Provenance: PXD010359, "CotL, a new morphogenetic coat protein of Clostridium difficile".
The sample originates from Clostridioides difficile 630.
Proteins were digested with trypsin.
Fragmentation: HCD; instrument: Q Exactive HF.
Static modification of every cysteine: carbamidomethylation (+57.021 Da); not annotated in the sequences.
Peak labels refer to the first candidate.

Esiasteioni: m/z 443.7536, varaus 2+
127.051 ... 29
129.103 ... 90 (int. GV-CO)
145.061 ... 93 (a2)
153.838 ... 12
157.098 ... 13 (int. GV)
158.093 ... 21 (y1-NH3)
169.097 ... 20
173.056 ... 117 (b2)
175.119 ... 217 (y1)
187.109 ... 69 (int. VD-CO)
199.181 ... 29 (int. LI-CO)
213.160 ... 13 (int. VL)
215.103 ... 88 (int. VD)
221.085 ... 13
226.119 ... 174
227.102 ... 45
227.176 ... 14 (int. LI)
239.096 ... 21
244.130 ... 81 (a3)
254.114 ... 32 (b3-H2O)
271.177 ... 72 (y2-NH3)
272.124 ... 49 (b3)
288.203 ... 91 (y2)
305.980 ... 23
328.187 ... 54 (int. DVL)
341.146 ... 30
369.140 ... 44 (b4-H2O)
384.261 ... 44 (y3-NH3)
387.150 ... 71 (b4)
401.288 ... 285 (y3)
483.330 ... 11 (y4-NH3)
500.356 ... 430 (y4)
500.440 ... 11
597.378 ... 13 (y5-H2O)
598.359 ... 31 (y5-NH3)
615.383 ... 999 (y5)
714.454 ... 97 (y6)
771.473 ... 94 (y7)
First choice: N(+0.98)GVDVLIR (prob. 0.99)
Molecular formula: C38H67N11O13
Intensity explained: 90%
Cleavages seen: 7 of 7
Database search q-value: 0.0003
Protein: Acetyltransferase (CD630_11900, Q18B56)
Measured neutral mass: 885.493 Da
Order not fixed by the main ion series: none